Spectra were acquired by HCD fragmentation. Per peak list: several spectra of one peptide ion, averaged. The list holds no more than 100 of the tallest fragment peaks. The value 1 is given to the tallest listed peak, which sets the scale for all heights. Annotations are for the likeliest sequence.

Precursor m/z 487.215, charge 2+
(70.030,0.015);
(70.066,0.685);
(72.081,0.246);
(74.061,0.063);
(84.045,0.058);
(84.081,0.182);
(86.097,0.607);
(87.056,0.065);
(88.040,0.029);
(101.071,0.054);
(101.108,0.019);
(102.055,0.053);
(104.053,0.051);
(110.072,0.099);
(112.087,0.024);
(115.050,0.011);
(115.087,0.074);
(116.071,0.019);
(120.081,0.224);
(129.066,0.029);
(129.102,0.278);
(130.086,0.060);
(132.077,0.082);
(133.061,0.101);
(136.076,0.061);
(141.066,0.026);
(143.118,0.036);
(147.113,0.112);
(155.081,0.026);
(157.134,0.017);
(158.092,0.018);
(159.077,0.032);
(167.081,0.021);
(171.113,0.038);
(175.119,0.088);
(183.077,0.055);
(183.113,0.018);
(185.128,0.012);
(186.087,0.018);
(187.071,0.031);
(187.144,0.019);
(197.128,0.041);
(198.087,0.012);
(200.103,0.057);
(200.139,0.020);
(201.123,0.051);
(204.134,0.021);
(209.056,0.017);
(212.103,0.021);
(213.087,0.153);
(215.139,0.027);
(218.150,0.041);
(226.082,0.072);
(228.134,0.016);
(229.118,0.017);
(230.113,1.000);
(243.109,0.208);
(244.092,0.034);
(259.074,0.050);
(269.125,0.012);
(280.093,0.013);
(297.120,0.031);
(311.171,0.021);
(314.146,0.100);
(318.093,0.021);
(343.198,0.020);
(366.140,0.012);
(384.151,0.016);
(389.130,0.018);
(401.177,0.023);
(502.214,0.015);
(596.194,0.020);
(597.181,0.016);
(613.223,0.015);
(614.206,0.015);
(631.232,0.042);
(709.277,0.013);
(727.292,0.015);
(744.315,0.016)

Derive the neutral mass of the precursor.
Computed: 972.415 Da. Method: (m/z − 1.00728) × 2.

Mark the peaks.
133.061 = y1 +N; 230.113 = y2 +P; 343.198 = y3 +L; 243.109 = b2 +NQ; 314.146 = b3 +A; 401.177 = b4 +S; 631.232 = b6 +N[+0.9840]D; 744.315 = b7 +L; 115.050 = y1-H2O; 212.103 = y2-H2O; 213.087 = y2-NH3; 226.082 = b2-NH3; 297.120 = b3-NH3; 384.151 = b4-NH3; 613.223 = b6-H2O; 614.206 = b6-NH3; 727.292 = b7-NH3; 87.056 = a1; 141.066 = internal-AS-H2O; 159.077 = internal-AS; 200.103 = internal-QA; 201.123 = internal-DL-CO; 229.118 = internal-DL; 318.093 = internal-SN[+0.9840]D; 389.130 = internal-ASN[+0.9840]D; 70.066 = immonium P; 84.045 = immonium Q-NH3; 86.097 = immonium L/I; 88.040 = immonium D; 101.071 = immonium Q

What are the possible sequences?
{"NQASN[+0.9840]DLPN": "confident"}

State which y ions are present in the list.
y1, y2 and y3.